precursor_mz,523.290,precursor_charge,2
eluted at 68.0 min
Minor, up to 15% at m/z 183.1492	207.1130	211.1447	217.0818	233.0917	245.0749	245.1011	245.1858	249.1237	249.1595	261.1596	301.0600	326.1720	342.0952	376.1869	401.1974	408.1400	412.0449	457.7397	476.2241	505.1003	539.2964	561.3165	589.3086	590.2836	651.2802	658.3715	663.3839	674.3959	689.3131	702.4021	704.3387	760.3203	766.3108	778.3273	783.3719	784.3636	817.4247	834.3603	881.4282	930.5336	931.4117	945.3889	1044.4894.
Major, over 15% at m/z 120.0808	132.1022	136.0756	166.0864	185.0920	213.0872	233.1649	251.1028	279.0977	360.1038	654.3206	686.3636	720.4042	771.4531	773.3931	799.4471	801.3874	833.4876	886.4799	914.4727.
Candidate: DPLGRDFLL (secure, 99%)
PTMs: none
Monoisotopic mass: 1044.5604 Da
Share of listed intensity explained: 60%
Cleavages seen: 8 of 8
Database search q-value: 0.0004
Precursor neutral mass: 1044.565 Da
Peak annotations: imm F 120.0808, y1 132.1022, int(PL-CO) 183.1492, a2 185.0920, int(PL) 211.1447, b2 213.0872, int(FL-CO) 233.1649, y2 245.1858, int(FL) 261.1596, b3 326.1720, int(DFL) 376.1869, b7^2 401.1974, b8^2 457.7397, int(GRDF) 476.2241, b5 539.2964, b6 654.3206, y5 663.3839, int(PLGRDF) 686.3636, y6 720.4042, a7 773.3931, b7-H2O 783.3719, b7-NH3 784.3636, b7 801.3874, y7 833.4876, a8 886.4799, b8 914.4727, y8 930.5336

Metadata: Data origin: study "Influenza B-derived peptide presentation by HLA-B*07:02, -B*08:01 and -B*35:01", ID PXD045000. In terms of species, the sample is from Homo sapiens. Conditions of this sample: strain: C1R.B*35:01; material: B-lymphoblastoid cells; genotype: transfected with HLA-B*35:01; treatment: uninfected; extract: HLA class I peptides immunopurified with W6/32 antibody; fraction: pool 4. These peptides were analyzed without prior protease digestion. Acquisition was done on Q Exactive.